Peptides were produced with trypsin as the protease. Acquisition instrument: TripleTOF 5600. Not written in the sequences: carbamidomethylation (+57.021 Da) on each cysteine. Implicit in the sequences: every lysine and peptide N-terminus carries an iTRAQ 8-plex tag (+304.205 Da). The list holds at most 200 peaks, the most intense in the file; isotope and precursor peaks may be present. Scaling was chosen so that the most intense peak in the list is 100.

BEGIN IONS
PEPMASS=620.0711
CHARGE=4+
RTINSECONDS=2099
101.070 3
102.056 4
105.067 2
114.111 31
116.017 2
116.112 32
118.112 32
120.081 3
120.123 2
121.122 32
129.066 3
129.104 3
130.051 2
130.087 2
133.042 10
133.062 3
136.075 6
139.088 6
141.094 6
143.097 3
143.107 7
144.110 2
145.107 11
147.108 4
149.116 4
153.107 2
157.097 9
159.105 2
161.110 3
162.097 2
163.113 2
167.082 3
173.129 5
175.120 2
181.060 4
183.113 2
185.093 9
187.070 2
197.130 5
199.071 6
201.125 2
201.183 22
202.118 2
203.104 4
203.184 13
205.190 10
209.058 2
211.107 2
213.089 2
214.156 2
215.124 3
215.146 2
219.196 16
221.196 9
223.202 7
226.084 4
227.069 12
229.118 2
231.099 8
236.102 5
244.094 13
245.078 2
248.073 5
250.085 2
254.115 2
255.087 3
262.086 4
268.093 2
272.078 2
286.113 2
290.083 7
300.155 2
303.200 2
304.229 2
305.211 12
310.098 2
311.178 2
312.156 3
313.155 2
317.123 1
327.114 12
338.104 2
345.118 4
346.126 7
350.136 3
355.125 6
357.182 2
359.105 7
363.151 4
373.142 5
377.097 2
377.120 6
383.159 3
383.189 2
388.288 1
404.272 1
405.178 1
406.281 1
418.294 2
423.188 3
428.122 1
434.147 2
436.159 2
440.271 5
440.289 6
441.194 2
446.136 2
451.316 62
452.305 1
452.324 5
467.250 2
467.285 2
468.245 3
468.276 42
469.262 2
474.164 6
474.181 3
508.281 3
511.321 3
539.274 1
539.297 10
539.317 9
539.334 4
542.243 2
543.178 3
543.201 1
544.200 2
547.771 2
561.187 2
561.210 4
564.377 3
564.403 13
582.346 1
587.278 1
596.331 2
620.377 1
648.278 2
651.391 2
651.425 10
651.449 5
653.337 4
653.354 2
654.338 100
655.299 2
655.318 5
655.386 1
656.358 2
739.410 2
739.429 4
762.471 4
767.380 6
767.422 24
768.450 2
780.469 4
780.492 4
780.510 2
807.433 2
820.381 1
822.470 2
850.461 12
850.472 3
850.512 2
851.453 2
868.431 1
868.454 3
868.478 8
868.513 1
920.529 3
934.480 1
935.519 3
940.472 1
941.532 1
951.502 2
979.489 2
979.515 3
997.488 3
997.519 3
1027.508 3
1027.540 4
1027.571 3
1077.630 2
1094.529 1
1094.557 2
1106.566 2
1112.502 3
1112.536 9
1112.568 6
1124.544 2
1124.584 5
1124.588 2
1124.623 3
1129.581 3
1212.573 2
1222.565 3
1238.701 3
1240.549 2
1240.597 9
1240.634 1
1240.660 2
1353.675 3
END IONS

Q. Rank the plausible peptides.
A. YADLTEDQLPSCESLK
ID confidence: 99%

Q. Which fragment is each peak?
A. 654.338 [b3+], 451.316 [y1+], 468.276 [b1+], 118.112 [reporter], 116.112 [reporter], 121.122 [reporter], 114.111 [reporter], 767.422 [b4+], 564.403 [y2+], 244.094 [int(DQ)], 305.211 [intact tag], 850.461 [b5-H2O+], 651.425 [y3+], 133.042 [Imm-C(cam)], 1112.536 [b7+], 539.317 [b2+], 185.093 [int(PS)], 1240.597 [b8+], 157.097 [int(PS-CO)], 231.099 [int(TE)], 868.478 [b5+], 346.126 [int(TED)], 136.075 [Imm-Y], 440.289 [a1+], 474.164 [int(PSCE)], 1124.584 [y7+], 102.056 [Imm-E], 739.429 [a4+], 203.104 [int(TE-CO)], 1027.540 [y6+], 762.471 [y4-H2O+], 780.469 [y4+], 511.321 [a2+], 474.181 [int(TEDQ)], 1353.675 [b9+], 167.082 [int(PS-H2O)], 101.070 [Imm-Q], 997.519 [b6+], 1222.565 [b8-H2O+], 979.515 [b6-H2O+], 120.123 [reporter], 1106.566 [y7-H2O+], 245.078 [int(ED)], 187.070 [int(AD)], 300.155 [int(ADL)], 229.118 [int(DL)], 1094.529 [b7-H2O+]

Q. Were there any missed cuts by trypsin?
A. No missed cleavages.

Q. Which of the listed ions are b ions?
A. b1, b2, b3, b4, b5, b6, b7, b8 and b9.

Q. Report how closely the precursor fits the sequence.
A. m/z (calc) = 620.0727; error = -2.6 ppm.

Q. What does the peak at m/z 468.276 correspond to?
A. Identity of m/z 468.276: b1+ - the first residue (Y), charge 1+.